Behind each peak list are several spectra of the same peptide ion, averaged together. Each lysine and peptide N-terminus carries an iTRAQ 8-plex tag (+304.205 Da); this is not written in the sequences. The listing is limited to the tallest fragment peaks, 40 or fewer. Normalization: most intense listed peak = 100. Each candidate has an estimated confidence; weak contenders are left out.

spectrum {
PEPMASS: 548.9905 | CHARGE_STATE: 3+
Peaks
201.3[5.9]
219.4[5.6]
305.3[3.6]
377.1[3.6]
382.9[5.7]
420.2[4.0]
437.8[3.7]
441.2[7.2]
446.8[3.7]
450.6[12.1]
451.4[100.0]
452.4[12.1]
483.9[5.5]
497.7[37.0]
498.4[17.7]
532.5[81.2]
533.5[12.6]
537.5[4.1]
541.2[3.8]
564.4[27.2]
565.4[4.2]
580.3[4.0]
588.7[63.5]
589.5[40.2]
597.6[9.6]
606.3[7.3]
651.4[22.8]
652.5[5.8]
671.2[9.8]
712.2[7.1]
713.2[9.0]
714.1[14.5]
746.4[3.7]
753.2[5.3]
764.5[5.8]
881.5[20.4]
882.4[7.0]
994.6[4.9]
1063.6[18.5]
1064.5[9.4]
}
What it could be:
- DWFQLSLK (confident)
Molecular formula: C64[13C]14H121N17[15N]2O19; Share of listed intensity explained: 72%; Bonds covered: 7 of 7; Species: Arabidopsis thaliana; Order not shown by the fragments: none
Assignments: 382.9 y4 2+ | 420.2 b1 | 437.8 y5-H2O 2+ | 441.2 b4 2+ | 446.8 y5 2+ | 451.4 y1 | 452.4 y1 isotope | 497.7 b5 2+ | 532.5 b6-H2O 2+ | 564.4 y2 | 565.4 y2 isotope | 588.7 b7-H2O 2+ | 606.3 b2 | 651.4 y3 | 652.5 y3 isotope | 764.5 y4 | 881.5 b4 | 882.4 b4 isotope | 994.6 b5 | 1063.6 b6-H2O | 1064.5 b6-H2O isotope

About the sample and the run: Derived from Arabidopsis thaliana. Spectra were acquired by CID fragmentation. Fragment masses are of low resolution, good to about 0.5 m/z.